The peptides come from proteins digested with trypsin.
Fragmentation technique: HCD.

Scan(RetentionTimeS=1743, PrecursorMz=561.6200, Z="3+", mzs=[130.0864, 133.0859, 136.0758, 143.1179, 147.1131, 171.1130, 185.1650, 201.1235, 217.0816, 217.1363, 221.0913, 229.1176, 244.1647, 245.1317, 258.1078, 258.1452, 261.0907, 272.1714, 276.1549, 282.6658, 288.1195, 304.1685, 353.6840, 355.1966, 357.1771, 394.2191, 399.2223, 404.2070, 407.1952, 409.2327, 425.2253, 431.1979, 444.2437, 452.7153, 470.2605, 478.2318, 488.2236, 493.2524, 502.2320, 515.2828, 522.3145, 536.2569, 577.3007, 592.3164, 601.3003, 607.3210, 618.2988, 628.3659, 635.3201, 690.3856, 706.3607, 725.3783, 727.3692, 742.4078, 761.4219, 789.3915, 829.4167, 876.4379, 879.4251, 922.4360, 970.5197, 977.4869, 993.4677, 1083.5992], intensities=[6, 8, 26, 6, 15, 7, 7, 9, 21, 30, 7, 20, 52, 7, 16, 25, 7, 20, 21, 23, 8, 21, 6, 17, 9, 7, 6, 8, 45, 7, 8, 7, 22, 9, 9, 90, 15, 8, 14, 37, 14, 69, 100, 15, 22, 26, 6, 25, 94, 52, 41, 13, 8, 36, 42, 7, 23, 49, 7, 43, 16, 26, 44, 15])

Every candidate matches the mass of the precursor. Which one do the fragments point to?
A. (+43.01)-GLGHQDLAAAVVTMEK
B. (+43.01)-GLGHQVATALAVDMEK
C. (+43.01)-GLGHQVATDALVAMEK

Result: C, (+43.01)-GLGHQVATDALVAMEK. Ion matches (b and y): 6 for A, 10 for B and 15 for C.

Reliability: 99%
Identified fragments:
| m/z | ion |
|---|---|
| 130.0864 | y1-NH3 |
| 143.1179 | int(LG-CO) |
| 147.1131 | y1 |
| 171.1130 | int(LG) |
| 217.0816 | int(TD) |
| 258.1452 | y2-H2O |
| 261.0907 | int(ME) |
| 276.1549 | y2 |
| 288.1195 | int(ATD) |
| 353.6840 | b7 2+ |
| 399.2223 | int(DALV) |
| 404.2070 | b8 2+ |
| 407.1952 | y3 |
| 431.1979 | int(VAME) |
| 452.7153 | b9-H2O 2+ |
| 478.2318 | y4 |
| 536.2569 | b5 |
| 577.3007 | y5 |
| 618.2988 | b6-NH3 |
| 635.3201 | b6 |
| 690.3856 | y6 |
| 706.3607 | b7 |
| 761.4219 | y7 |
| 789.3915 | b8-H2O |
| 922.4360 | b9 |
| 977.4869 | y9 |
| 993.4677 | b10 |